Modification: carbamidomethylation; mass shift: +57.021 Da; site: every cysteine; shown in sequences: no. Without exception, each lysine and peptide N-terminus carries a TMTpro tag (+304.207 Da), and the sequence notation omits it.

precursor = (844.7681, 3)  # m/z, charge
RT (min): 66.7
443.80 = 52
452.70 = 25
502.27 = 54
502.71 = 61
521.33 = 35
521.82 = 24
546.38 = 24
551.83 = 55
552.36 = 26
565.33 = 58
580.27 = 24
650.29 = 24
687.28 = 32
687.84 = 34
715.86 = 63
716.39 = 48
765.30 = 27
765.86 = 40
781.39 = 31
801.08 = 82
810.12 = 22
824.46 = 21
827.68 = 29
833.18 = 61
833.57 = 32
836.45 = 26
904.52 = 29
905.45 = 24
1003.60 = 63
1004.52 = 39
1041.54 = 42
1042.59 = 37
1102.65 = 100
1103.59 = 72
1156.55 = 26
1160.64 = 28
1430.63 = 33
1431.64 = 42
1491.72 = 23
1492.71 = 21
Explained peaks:
ion	m/z
y(2)	565.33
y(4)	781.39
y(6)	1041.54
y(6)(2+)	521.33
y(7)	1156.55
y(9)(2+)	687.28
y(10)	1430.63
y(10)(2+)	715.86
y(11)(2+)	765.86
b(3)	546.38
b(6)	833.57
b(7)	904.52
b(7)(2+)	452.70
b(8)	1003.60
b(9)	1102.65
b(9)(2+)	551.83
b(10)(2+)	580.27
b(13)	1491.72
b(8) iso1	1004.52
b(9) iso1	1103.59
b(13) iso1	1492.71
Peptide call: AGIADTAVVGGCDPYSEKN - 0.99
Modifications: only the fixed ones; Calculated monoisotopic mass: 2531.2823 Da; Precursor error: +0.1 ppm; Bond coverage: 10 of 18; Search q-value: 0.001; Protein match: 3-oxoacyl-[acyl-carrier-protein] synthase, KASII (KY5_4558c, A0A291QDI7); Species: Streptomyces formicae; Neutral mass: 2531.282 Da; Specificity: one end was not made by the enzyme; Order not shown by the fragments: A1-I3, A4-T6, G11-C12, P14-Y15, S16-E17, K18-N19

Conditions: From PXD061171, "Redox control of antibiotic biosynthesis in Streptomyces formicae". Organism: Streptomyces formicae. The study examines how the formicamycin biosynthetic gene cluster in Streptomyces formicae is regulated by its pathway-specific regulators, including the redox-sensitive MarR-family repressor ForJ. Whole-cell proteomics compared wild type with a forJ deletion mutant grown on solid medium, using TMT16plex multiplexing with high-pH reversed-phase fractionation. Conditions of this sample: material: whole-cell biomass; medium: SFM agar; time: 5 days growth. Digestion protease: trypsin. Spectra from Orbitrap Eclipse, fragmentation method CID. MS2 resolution: low (0.5 m/z tolerance).